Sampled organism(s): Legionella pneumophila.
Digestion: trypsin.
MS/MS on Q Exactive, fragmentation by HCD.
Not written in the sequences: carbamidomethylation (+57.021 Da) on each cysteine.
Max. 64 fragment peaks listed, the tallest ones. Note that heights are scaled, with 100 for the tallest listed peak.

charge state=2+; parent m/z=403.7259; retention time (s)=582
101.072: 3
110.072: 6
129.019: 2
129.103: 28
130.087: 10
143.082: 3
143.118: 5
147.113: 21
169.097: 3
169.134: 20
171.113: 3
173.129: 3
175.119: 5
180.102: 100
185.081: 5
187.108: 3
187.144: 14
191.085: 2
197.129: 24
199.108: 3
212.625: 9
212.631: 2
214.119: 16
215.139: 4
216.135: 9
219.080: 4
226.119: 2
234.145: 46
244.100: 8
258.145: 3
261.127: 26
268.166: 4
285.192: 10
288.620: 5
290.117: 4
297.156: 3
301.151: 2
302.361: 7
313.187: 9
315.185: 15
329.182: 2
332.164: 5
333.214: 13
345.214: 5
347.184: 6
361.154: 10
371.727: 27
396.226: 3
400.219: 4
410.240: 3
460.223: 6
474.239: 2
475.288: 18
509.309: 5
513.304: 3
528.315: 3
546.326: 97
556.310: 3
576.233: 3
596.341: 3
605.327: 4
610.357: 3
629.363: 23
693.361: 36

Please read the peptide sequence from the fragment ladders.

For the precursor at m/z 403.7259 in charge state 2+, the neutral mass is 805.437 Da.

From a start of water plus a proton (19.018), the y ions read from the C-terminal end:
y1 147.113: +128.095 = K
y2 234.145: +87.032 = S
y3 333.214: +99.069 = V
y5 475.288: +142.074 = maybe A + A
y6 546.326: +71.038 = A
y7 693.361: +147.035 = M(+15.99)
From the final y ion to the full peptide (MH+): 113.08 = L/I

b series, reading in from the N-terminus, initial value a proton (1.007):
b2 261.127: +260.120 = tentatively L/I + M(+15.99), or P + Y, order unknown
b3 332.164: +71.037 = A
b5 474.239: +142.075 = maybe A + A
Beyond the last b ion, up to the whole peptide (MH+, less water): 314.19 = a gap of unknown composition

Sequence with mass gaps: LM[+15.9949]A[142.075 Da]VSK. Leu and Ile weigh the same, so both are written L.

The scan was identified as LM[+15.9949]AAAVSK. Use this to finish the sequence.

- AA: calculated 142.074, observed 142.075
The whole peptide comes to 805.437 Da, against 805.437 measured.

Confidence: very high
Identified fragments: 147.113 y1, 234.145 y2, 333.214 y3, 475.288 y5, 546.326 y6, 693.361 y7, 347.184 y7^2, 261.127 b2, 332.164 b3, 474.239 b5, 129.103 y1-18, 130.087 y1-17, 216.135 y2-18, 528.315 y6-18, 629.363 y7-64, 315.185 y7-64^2, 197.129 b2-64, 268.166 b3-64, 410.240 b5-64, 509.309 b6-64, 596.341 b7-64, 371.727 p-64^2, 214.119 AAA internal, 258.145 AVS internal, 290.117 M[+15.9949]AA internal, 313.187 AAAV internal, 329.182 AAVS internal, 361.154 M[+15.9949]AAA internal